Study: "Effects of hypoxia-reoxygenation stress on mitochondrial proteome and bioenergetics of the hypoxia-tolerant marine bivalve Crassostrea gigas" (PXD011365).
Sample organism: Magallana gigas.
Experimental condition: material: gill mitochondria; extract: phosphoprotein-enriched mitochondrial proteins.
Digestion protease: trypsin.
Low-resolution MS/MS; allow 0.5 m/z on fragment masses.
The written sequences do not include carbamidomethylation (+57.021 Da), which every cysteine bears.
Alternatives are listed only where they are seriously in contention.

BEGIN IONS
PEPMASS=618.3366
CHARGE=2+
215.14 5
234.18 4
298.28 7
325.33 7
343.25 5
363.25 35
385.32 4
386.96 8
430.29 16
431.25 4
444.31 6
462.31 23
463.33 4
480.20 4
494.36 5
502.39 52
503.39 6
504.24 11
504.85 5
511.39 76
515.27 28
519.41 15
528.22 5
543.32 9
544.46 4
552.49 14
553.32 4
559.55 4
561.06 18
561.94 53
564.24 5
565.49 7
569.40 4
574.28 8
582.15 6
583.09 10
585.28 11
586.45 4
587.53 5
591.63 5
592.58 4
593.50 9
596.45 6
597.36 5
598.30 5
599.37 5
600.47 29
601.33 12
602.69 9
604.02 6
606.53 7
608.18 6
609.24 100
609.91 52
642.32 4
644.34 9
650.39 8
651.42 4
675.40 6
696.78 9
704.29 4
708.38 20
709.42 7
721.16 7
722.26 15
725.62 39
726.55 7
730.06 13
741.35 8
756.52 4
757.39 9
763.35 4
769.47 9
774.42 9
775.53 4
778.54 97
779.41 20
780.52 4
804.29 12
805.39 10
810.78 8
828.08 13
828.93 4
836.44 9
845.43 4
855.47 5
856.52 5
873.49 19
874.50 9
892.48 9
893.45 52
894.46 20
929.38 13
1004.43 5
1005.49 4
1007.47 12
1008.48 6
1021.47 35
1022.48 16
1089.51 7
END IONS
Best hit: ITQGQFVVSEK
Conf.: 99%
PTMs: none
Chemical formula: C55H90N14O18
Theoretical neutral mass: 1234.6558 Da
Precursor mass error: +2.3 ppm
Intensity explained: 41%
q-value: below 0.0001
Observed mass: 1234.659 Da
Residues whose order the peaks leave open: S9-E10
Peak assignments: b2 215.14 | b3 343.25 | y3 363.25 | y4-H2O 444.31 | y4 462.31 | y4 13C 463.33 | y9^2+ 511.39 | b5 528.22 | y5-H2O 543.32 | y5-H2O 13C 544.46 | y10^2+ 561.94 | parent-H2O^2+ 609.24 | b6 675.40 | y6 708.38 | y6 13C 709.42 | b7-H2O 756.52 | b7-NH3 757.39 | b7 774.42 | b7 13C 775.53 | y7 836.44 | b8-H2O 855.47 | b8 873.49 | b8 13C 874.50 | y8 893.45 | y8 13C 894.46 | y9 1021.47 | y9 13C 1022.48 | b10 1089.51